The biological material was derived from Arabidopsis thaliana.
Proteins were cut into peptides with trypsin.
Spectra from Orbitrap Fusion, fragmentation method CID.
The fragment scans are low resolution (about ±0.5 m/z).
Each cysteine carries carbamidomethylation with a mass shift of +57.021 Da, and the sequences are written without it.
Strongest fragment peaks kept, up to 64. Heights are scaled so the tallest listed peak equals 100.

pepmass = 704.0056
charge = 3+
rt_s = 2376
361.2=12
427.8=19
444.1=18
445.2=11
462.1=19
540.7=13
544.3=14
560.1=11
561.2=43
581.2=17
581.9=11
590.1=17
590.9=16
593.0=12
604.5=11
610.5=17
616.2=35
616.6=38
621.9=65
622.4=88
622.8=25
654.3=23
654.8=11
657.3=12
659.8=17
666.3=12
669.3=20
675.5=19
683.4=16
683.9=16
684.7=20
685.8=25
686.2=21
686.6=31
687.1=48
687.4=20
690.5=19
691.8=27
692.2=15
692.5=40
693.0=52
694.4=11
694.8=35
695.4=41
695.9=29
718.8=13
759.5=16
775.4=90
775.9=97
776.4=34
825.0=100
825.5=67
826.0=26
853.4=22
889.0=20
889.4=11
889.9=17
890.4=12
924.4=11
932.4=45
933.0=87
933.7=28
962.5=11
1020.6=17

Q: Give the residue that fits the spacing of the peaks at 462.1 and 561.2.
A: gap=99.1; residue=valine (V); residue mass=99.1

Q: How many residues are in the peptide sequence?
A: Peptide length = 18 residues.

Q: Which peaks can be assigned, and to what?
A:
444.1	b4-H2O
462.1	b4
540.7	y9++
561.2	b5
622.4	y16+++
654.3	y11++
657.3	y5
775.4	y13++
825.0	y14++
853.4	y7
889.0	y15++
932.4	y16++

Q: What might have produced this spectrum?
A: DMSQVNQQVQVPVSHEER
Confidence in the match: 99%
Also possible: nothing close